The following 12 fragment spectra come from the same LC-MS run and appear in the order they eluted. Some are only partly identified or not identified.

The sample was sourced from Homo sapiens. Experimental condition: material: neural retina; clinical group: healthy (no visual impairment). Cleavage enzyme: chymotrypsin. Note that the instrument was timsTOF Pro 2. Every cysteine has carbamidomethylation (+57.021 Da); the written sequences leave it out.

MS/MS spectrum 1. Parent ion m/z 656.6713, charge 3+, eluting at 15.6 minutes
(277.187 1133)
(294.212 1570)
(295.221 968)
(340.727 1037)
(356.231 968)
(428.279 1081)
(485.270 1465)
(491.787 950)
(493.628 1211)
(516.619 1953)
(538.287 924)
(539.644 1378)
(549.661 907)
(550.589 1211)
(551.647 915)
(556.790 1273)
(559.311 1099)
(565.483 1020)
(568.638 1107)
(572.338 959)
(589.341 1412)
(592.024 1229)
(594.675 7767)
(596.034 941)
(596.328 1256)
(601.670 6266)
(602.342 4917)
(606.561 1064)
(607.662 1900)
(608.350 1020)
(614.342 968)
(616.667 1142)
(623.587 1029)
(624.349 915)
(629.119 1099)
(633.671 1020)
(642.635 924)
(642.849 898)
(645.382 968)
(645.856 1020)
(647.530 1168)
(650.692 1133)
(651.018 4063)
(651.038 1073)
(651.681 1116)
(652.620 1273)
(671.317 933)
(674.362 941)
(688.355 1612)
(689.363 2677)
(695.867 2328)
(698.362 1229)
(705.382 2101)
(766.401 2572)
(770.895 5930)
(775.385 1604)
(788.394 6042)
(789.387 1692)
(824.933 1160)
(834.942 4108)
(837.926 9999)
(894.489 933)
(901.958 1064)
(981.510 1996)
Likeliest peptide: ADIKMENGKSKGCGVVKF
Confidence: almost certain, 99%
PTMs: only the fixed ones
Molecular formula: C84H142N24O26S2
Protein: Heterogeneous nuclear ribonucleoprotein M (HNRNPM, P52272)
Precursor neutral mass: 1966.992 Da
What each peak is: 766.401 is y7; 894.489 is y8; 981.510 is y9; 705.382 is y13^2; 770.895 is y14^2; 834.942 is y15^2; 559.311 is b5; 688.355 is b6; 788.394 is b15^2; 837.926 is b16^2; 901.958 is b17^2; 671.317 is b6-NH3; 650.692 is precursor-H2O^3; 651.018 is precursor-NH3^3

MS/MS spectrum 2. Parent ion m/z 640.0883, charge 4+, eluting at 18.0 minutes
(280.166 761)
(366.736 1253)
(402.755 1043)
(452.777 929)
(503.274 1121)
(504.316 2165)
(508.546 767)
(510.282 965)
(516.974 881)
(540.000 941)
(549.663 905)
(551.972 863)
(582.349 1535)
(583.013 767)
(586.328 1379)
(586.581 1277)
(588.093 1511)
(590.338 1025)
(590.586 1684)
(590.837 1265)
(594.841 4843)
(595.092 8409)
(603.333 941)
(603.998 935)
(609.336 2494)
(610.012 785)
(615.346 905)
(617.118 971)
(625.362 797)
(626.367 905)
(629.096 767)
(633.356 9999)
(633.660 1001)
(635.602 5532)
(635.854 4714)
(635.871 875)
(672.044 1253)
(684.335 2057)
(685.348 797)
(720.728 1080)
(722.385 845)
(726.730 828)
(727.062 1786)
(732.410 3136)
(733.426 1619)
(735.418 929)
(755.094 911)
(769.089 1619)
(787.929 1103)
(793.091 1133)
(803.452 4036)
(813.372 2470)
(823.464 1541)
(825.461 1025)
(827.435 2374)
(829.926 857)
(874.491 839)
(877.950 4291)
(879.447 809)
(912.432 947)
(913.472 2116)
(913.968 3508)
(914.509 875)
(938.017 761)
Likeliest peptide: RYLAEVATGEKRATVVESSEKAY
Confidence: highly likely, 90%
PTMs: none
Molecular formula: C111H181N31O38
Protein: 14-3-3 protein gamma (YWHAG, P61981)
Precursor neutral mass: 2556.324 Da
What each peak is: 510.282 is y4; 684.335 is y6; 813.372 is y7; 912.432 is y8; 827.435 is y15^2; 551.972 is y15^3; 877.950 is y16^2; 913.472 is y17^2; 609.336 is y17^3; 685.348 is y19^3; 504.316 is b4; 633.356 is b5; 732.410 is b6; 803.452 is b7; 823.464 is b15^2; 582.349 is b16^3; 625.362 is b17^3; 769.089 is b21^3; 615.346 is b5-H2O; 635.602 is precursor-H2O^4; 635.854 is precursor-NH3^4; 913.968 is y17^2 M+1

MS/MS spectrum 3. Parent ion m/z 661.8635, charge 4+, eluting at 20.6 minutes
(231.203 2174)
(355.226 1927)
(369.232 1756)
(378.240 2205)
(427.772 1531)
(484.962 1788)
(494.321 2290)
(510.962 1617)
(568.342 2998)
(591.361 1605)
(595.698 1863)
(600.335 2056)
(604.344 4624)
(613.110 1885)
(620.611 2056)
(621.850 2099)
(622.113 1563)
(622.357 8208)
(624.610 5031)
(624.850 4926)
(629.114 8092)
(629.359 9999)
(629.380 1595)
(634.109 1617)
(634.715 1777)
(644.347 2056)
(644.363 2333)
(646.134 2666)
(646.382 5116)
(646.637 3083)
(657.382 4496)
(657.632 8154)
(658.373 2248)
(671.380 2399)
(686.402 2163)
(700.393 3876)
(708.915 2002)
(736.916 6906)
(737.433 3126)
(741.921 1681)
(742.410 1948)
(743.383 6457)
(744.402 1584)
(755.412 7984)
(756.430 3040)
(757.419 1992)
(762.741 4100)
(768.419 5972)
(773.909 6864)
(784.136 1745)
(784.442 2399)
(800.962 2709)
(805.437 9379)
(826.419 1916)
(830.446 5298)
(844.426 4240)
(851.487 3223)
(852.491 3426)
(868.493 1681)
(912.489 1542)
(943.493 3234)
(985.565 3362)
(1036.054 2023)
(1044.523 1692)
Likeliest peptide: VERSAAETVTKGGIM[+15.9949]LPEKSQGKVL
Confidence: highly likely, 90%
PTMs: oxidation on M15
Molecular formula: C113H198N32O38S
Protein: 10 kDa heat shock protein, mitochondrial (HSPE1, P61604)
Precursor neutral mass: 2643.425 Da
What each peak is: 985.565 is y9; 736.916 is y14^2; 800.962 is y15^2; 851.487 is y16^2; 634.715 is y18^3; 743.383 is b7; 844.426 is b8; 943.493 is b9; 1044.523 is b10; 700.393 is b14^2; 773.909 is b15^2; 830.446 is b16^2; 762.741 is b22^3; 805.437 is b23^3; 671.380 is y12-NH3^2; 826.419 is b8-H2O; 657.382 is precursor-H2O^4; 657.632 is precursor-NH3^4

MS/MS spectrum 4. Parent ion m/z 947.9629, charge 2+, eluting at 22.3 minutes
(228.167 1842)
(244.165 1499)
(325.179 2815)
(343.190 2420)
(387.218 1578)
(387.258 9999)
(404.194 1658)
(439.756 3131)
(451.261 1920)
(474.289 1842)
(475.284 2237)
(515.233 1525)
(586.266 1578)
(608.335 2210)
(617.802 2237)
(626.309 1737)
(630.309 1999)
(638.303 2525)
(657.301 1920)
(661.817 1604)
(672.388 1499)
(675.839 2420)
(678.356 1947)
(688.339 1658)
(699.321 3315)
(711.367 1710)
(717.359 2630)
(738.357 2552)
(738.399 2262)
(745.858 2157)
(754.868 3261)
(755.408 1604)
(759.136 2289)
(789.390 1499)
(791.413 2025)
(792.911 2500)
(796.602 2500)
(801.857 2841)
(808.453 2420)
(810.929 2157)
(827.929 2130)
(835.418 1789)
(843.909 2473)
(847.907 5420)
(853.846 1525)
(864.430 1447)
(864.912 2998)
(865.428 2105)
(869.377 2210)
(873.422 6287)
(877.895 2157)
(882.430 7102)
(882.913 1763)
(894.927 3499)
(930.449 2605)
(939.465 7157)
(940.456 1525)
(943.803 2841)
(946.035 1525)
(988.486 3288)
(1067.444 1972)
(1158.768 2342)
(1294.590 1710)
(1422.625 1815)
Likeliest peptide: AASGLHANANLSADQSPSAL
Confidence: highly likely, 90%
PTMs: none
Molecular formula: C78H127N25O30
Protein: PDZ and LIM domain protein 5 (PDLIM5, Q96HC4)
Precursor neutral mass: 1893.911 Da
What each peak is: 387.218 is y4; 717.359 is y7; 988.486 is y10; 608.335 is b7; 711.367 is b15^2; 754.868 is b16^2; 882.430 is b19^2; 699.321 is y7-H2O; 638.303 is b14-H2O^2; 745.858 is b16-H2O^2; 873.422 is b19-H2O^2; 939.465 is precursor-NH3^2

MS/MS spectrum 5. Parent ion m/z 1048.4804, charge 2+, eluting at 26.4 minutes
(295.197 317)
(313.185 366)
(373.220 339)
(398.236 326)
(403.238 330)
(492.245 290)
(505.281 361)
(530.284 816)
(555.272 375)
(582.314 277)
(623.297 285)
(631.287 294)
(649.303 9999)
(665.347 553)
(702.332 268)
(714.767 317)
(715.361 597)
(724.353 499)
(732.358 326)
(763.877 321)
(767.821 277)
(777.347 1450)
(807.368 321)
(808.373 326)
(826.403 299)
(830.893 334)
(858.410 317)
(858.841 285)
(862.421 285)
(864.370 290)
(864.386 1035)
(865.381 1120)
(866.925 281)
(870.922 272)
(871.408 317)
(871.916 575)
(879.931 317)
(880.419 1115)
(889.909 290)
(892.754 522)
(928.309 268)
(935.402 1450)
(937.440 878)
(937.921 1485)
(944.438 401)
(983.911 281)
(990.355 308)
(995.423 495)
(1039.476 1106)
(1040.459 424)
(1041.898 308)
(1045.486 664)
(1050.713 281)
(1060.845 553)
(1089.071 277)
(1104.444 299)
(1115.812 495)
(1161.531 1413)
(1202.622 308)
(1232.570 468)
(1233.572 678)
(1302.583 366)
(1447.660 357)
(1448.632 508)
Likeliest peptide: GGSVTGATCKELASQPDVDGF
Confidence: highly likely, 90%
PTMs: only the fixed ones
Molecular formula: C87H138N24O34S
Protein: Triosephosphate isomerase (TPI1, P60174)
Precursor neutral mass: 2094.946 Da
What each peak is: 649.303 is y6; 777.347 is y7; 864.370 is y8; 935.402 is y9; 631.287 is b8; 1161.531 is b12; 1232.570 is b13; 1447.660 is b15; 724.353 is b15^2; 879.931 is b18^2; 937.440 is b19^2; 1448.632 is y13-NH3; 889.909 is y17-NH3^2; 1302.583 is b14-NH3; 715.361 is b15-H2O^2; 763.877 is b16-H2O^2; 870.922 is b18-H2O^2; 871.408 is b18-NH3^2; 1039.476 is precursor-H2O^2; 871.916 is b18-NH3^2 M+1; 1233.572 is b13 M+1

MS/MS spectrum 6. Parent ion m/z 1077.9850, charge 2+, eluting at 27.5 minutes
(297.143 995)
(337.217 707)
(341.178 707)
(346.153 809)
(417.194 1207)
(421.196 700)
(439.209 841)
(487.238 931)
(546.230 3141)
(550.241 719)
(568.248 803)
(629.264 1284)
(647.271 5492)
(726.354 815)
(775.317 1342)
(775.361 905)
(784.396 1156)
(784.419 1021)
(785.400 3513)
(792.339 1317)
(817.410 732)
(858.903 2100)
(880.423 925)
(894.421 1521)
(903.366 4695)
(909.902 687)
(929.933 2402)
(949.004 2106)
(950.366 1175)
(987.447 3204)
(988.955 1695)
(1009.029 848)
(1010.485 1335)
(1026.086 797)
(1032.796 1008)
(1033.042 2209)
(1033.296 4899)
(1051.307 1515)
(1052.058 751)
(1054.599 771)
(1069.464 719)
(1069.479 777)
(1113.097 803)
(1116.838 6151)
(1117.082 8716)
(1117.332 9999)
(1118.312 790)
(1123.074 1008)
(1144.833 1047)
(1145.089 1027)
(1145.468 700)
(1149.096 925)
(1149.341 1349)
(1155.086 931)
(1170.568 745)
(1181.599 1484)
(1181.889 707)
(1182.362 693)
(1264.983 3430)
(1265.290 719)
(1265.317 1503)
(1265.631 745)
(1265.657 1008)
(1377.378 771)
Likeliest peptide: RGPVSGTEPEPVYSMEAADY
Confidence: highly likely, 90%
PTMs: none
Molecular formula: C93H139N23O34S
Protein: Src substrate cortactin (CTTN, Q14247)
Precursor neutral mass: 2153.955 Da
What each peak is: 1145.468 is y10; 784.396 is b8; 1010.485 is b10; 858.903 is b16^2; 894.421 is b17^2; 929.933 is b18^2; 987.447 is b19^2; 1069.479 is precursor-NH3^2

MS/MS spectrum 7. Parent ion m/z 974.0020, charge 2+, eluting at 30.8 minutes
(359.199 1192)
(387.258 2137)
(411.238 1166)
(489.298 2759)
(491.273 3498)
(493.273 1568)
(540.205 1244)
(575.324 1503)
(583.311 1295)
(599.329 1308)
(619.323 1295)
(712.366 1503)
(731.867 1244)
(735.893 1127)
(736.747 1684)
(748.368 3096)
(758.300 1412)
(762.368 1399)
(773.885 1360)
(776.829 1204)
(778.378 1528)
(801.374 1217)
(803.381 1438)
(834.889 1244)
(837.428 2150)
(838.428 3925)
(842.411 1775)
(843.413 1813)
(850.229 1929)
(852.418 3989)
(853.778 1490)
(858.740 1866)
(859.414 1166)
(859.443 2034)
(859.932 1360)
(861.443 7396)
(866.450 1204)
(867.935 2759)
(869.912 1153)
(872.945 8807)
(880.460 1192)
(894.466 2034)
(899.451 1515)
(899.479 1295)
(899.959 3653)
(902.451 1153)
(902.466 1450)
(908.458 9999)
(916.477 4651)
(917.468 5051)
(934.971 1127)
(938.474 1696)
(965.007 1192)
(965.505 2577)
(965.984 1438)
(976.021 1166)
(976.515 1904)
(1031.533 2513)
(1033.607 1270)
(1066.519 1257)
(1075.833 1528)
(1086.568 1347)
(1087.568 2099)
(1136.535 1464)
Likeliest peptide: LVYDQELLGPSDKSQAAL
Confidence: almost certain, 99%
PTMs: none
Molecular formula: C86H139N21O30
Protein: MICOS complex subunit MIC13 (MICOS13, Q5XKP0)
Precursor neutral mass: 1945.989 Da
What each peak is: 916.477 is y9; 1086.568 is y11; 867.935 is y16^2; 917.468 is y17^2; 619.323 is b5; 748.368 is b6; 861.443 is b7; 1031.533 is b9; 837.428 is b15^2; 872.945 is b16^2; 908.458 is b17^2; 899.451 is y9-NH3; 859.414 is y16-NH3^2; 843.413 is b7-H2O; 899.959 is b17-NH3^2; 965.007 is precursor-H2O^2; 965.505 is precursor-NH3^2

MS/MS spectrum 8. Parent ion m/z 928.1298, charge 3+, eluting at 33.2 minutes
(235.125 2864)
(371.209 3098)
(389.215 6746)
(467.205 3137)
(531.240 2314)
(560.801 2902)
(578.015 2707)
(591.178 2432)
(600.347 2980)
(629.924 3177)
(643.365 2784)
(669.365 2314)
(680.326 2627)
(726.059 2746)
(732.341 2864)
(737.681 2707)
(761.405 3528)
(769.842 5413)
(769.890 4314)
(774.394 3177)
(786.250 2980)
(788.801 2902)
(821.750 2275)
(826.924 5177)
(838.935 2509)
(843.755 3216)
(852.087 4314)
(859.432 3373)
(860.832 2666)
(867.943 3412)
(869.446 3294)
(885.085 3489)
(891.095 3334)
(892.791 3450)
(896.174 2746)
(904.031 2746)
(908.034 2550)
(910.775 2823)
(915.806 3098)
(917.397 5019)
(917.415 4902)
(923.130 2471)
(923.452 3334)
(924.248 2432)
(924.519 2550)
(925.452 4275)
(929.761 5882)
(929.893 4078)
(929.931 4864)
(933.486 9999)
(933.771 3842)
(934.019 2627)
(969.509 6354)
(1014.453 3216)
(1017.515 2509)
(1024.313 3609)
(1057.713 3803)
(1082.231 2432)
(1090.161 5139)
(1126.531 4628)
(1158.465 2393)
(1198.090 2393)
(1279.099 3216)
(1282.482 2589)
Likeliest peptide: SRPEEVEAEAVNRAITIANQTNCPL
Confidence: about even, 60%
Precursor neutral mass: 2781.368 Da
What each peak is: 732.341 is y6; 917.415 is y8; 769.890 is b14^2; 933.486 is b17^2; 869.446 is y16-H2O^2; 969.509 is y18-H2O^2; 680.326 is b6-H2O; 867.943 is b16-H2O^2; 924.519 is b17-H2O^2; 1017.515 is b19-NH3^2

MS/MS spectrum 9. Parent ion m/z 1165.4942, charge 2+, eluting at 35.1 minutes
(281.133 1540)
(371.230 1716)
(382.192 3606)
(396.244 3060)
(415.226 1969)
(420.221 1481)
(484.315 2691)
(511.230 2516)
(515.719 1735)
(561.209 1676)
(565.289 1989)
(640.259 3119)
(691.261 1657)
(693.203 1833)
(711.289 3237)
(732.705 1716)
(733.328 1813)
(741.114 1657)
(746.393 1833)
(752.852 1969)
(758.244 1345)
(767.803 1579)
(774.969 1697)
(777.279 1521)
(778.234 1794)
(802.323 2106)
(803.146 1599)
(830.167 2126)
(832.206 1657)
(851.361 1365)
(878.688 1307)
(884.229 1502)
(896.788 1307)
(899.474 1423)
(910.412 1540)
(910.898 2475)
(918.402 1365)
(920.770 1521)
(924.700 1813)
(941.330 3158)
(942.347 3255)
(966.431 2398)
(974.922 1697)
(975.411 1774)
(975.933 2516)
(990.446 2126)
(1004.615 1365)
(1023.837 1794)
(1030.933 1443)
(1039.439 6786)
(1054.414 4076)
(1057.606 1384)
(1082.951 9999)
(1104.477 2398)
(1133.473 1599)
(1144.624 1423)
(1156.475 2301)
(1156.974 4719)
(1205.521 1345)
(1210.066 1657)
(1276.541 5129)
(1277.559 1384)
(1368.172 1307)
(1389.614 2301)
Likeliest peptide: DRVIDFDENTALDDAEEESF
Confidence: almost certain, 99%
PTMs: none
Molecular formula: C98H144N24O42
Protein: Reticulocalbin-2 (RCN2, Q14257)
Precursor neutral mass: 2328.974 Da
What each peak is: 640.259 is y5; 711.289 is y6; 941.330 is y8; 1054.414 is y9; 746.393 is b6; 990.446 is b8; 1104.477 is b9; 1205.521 is b10; 1276.541 is b11; 1389.614 is b12; 752.852 is b13^2; 910.412 is b16^2; 974.922 is b17^2; 1039.439 is b18^2; 1082.951 is b19^2; 966.431 is b17-NH3^2; 1030.933 is b18-NH3^2; 1156.475 is precursor-H2O^2; 1156.974 is precursor-NH3^2; 910.898 is b16^2 M+1; 942.347 is y8 M+1; 975.411 is b17^2 M+1; 1277.559 is b11 M+1

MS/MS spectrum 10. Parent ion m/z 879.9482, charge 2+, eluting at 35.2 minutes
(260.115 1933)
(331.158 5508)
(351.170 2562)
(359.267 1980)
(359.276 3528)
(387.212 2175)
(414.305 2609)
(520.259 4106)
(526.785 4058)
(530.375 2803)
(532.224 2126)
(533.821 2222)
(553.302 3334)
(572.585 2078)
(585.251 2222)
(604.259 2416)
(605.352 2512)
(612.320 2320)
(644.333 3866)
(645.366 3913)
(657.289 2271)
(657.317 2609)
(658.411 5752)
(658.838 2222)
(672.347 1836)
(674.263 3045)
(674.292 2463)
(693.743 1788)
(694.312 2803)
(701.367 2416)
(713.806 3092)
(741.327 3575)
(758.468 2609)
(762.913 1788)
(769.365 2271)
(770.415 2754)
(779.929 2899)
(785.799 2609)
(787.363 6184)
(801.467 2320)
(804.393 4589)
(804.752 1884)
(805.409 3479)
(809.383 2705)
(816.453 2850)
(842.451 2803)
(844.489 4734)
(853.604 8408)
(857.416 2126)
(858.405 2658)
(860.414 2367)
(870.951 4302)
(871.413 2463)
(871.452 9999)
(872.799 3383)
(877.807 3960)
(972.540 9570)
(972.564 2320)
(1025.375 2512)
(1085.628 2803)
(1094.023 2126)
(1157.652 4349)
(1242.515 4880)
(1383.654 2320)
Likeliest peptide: DSGAGGGTAIAGSVEAVARL
Confidence: highly likely, 90%
PTMs: none
Molecular formula: C72H123N23O28
Protein: Phospholysine phosphohistidine inorganic pyrophosphate phosphatase (LHPP, Q9H008)
Precursor neutral mass: 1757.882 Da
What each peak is: 658.411 is y6; 844.489 is y8; 972.540 is y10; 1085.628 is y11; 674.263 is b9; 787.363 is b10; 858.405 is b11; 770.415 is y18-NH3^2; 769.365 is b10-H2O; 805.409 is b19-H2O^2; 870.951 is precursor-H2O^2; 871.452 is precursor-NH3^2

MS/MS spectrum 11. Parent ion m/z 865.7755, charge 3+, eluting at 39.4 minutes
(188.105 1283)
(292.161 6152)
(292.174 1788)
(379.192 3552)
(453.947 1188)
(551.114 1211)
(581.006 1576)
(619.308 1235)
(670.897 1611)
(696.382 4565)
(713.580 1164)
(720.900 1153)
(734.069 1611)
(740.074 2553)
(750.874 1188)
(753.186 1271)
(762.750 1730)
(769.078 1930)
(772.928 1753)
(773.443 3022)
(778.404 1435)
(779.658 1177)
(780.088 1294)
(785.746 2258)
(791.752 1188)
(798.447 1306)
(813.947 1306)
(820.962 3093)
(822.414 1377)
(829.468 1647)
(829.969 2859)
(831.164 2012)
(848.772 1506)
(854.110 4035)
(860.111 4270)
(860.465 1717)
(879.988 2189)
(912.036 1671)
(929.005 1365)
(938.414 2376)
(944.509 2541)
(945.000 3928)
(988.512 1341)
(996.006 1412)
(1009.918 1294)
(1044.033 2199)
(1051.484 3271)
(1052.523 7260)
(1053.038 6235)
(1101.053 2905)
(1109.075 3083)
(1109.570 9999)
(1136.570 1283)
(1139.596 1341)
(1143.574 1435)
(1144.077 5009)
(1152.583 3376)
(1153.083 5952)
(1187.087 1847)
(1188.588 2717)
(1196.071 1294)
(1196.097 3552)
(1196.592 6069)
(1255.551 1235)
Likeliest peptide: QAIIKKIDLDSDGFLTESELSSW
Confidence: highly likely, 90%
PTMs: none
Molecular formula: C116H183N27O40
Protein: Reticulocalbin-2 (RCN2, Q14257)
Precursor neutral mass: 2594.305 Da
What each peak is: 938.414 is y8; 1051.484 is y9; 1255.551 is y11; 670.897 is b12^2; 772.928 is b14^2; 829.468 is b15^2; 879.988 is b16^2; 944.509 is b17^2; 1052.523 is b19^2; 1109.075 is b20^2; 1152.583 is b21^2; 1196.097 is b22^2; 820.962 is b15-NH3^2; 1044.033 is b19-NH3^2; 1143.574 is b21-H2O^2; 1144.077 is b21-NH3^2; 1187.087 is b22-H2O^2; 860.111 is precursor-NH3^3; 829.969 is b15^2 M+1; 945.000 is b17^2 M+1; 1053.038 is b19^2 M+1; 1153.083 is b21^2 M+1; 1196.592 is b22^2 M+1

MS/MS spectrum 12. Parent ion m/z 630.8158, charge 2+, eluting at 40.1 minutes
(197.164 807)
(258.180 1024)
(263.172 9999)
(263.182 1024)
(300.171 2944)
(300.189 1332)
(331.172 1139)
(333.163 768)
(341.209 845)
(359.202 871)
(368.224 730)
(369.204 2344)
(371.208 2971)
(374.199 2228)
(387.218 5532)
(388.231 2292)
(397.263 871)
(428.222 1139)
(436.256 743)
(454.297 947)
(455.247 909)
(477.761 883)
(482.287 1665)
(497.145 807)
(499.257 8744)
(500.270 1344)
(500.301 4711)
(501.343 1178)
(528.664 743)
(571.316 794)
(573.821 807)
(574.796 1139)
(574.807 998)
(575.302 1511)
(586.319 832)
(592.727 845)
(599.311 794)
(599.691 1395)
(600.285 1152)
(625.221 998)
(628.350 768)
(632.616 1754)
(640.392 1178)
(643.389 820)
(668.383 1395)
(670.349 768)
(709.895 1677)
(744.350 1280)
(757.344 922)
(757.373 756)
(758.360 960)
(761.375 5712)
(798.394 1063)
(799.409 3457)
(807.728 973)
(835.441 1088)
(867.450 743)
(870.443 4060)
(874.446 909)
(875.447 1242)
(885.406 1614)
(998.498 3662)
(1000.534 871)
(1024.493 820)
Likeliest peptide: SLGEIPAMAQPF
Confidence: almost certain, 99%
PTMs: none
Molecular formula: C57H89N13O17S
Protein: Glycogenin-1 (GYG1, P46976)
Precursor neutral mass: 1259.617 Da
What each peak is: 761.375 is y7; 874.446 is y8; 500.270 is b5; 668.383 is b7; 799.409 is b8; 870.443 is b9; 998.498 is b10; 744.350 is y7-NH3